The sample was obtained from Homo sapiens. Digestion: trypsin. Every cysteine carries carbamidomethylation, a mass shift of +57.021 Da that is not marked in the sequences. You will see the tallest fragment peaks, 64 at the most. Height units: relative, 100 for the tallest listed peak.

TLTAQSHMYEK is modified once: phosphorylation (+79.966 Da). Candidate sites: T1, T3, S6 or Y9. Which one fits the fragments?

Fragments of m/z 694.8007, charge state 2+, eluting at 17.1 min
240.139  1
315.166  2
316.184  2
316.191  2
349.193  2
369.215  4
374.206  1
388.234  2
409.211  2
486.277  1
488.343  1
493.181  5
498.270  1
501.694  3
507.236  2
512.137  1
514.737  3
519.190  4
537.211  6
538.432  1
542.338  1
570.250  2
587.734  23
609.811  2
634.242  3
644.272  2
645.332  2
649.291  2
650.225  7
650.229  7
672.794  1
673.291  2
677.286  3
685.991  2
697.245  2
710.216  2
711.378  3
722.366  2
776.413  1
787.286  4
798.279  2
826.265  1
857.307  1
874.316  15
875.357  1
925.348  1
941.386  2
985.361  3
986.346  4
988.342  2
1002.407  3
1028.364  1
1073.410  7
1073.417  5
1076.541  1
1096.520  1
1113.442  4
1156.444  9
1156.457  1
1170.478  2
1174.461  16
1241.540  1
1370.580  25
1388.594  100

It is on Y9, making the peptide TLTAQSHMY(ph)EK. Y9, not S6, is consistent with y3 at 519.190, y4 at 650.225 and y5 at 787.286. A fit to y4 at 650.225, y6 at 874.316 and y8 at 1073.410 is obtained with Y9 and not with T3. The observation of y9^2+ at 587.734, y6 at 874.316 and y9 at 1174.461 is consistent with Y9 and inconsistent with T1.

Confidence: 99%
Fragment annotation: b3 316.184, b4-H2O 369.215, y7-NH3^2+ 493.181, y7^2+ 501.694, internal HMY(ph) 512.137, y3 519.190, y8^2+ 537.211, y9^2+ 587.734, y10^2+ 644.272, y4 650.225, y5 787.286, y6 874.316, y7-NH3 985.361, y8 1073.410, b9 1113.442, y9-H2O 1156.444, y9 1174.461, prec 1388.594